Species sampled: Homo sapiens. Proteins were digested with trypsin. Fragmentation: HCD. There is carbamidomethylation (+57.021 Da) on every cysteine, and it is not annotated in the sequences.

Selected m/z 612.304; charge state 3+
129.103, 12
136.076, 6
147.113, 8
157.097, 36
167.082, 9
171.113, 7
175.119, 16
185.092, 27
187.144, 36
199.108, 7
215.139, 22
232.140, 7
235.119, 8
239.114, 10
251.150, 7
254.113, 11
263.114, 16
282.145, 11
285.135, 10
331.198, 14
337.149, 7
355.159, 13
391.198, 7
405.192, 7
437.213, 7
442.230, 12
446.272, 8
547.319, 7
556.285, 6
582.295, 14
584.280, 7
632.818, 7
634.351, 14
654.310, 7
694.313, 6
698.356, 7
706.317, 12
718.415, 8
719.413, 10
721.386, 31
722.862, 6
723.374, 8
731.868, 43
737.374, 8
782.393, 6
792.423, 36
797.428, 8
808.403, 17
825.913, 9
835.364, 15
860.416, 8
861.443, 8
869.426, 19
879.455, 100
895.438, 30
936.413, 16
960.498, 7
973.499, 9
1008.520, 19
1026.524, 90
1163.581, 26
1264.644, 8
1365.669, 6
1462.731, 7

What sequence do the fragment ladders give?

Converting the precursor at m/z 612.304 (3+) to neutral mass gives 1833.890 Da.

Series: y; read from: C-terminus; start: water plus a proton (19.018):
y1 175.119: +156.101 = R
y2 232.140: +57.021 = G
y4 446.272: +214.132 = a gap that fits L/I + T (order open)
y5 547.319: +101.047 = T
y6 634.351: +87.032 = S
y7 721.386: +87.035 = S
y8 792.423: +71.037 = A
y9 879.455: +87.032 = S
y10 1026.524: +147.069 = F
y11 1163.581: +137.057 = H
y13 1365.669: +202.088 = a gap that fits A + M, or T + T (order open)
y14 1462.731: +97.062 = P
From: last y ion; to: whole peptide (MH+); difference: 372.17 = maybe W + W

Reading, N- to C-terminus: [372.17]P[202.088]HFSASST[214.132]GR (unresolved stretches are given as masses).

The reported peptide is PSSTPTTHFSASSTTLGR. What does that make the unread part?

Gap 372.17 -> PSST (372.164)
Gap 202.088 -> TT (202.095)
Gap 214.132 -> TL (214.132)
Peptide mass: 1833.886 Da (calculated).

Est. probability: 99%
Assignments: {"157.097": "a2", "167.082": "b2-H2O", "171.113": "int(LG)", "175.119": "y1", "185.092": "b2", "187.144": "int(TL-CO)", "199.108": "int(TP)", "215.139": "int(TL)", "232.140": "y2", "239.114": "int(TH)", "254.113": "b3-H2O", "285.135": "int(HF)", "355.159": "b4-H2O", "405.192": "b8++", "437.213": "int(PTTH)", "446.272": "y4", "547.319": "y5", "582.295": "y11++", "584.280": "int(PTTHF)", "632.818": "y12++", "634.351": "y6", "654.310": "b7-H2O", "721.386": "y7", "722.862": "y14-H2O++", "731.868": "y14++", "782.393": "y15++", "792.423": "y8", "825.913": "y16++", "860.416": "y17-H2O++", "861.443": "y9-H2O", "869.426": "y17++", "879.455": "y9", "1008.520": "y10-H2O", "1026.524": "y10", "1163.581": "y11", "1365.669": "y13", "1462.731": "y14"}